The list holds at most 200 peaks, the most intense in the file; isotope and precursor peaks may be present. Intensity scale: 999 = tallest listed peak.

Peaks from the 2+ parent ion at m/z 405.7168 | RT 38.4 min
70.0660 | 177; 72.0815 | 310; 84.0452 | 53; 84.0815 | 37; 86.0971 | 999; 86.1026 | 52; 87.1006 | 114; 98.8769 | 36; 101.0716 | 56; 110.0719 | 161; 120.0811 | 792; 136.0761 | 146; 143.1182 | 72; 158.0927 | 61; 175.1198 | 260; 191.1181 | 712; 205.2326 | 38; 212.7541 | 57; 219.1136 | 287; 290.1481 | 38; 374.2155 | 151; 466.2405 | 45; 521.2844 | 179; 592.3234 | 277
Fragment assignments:
- 120.0811: immonium F
- 158.0927: y1-NH3
- 175.1198: y1
- 191.1181: a2
- 219.1136: b2
- 290.1481: b3
- 374.2155: y4
- 521.2844: y5
- 592.3234: y6
Interpretation: AFAFAGAR
Conf.: near certain, 99%
Intensity explained: 54% | Measured neutral mass: 809.419 Da | Residues whose order the peaks leave open: A1-F2, A5-A7

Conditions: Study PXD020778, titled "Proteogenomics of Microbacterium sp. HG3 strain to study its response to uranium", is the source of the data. The sample comes from Microbacterium sp. Recorded for this sample: strain: HG3. Peptides were generated by digestion with trypsin. Instrument of acquisition: Q Exactive HF.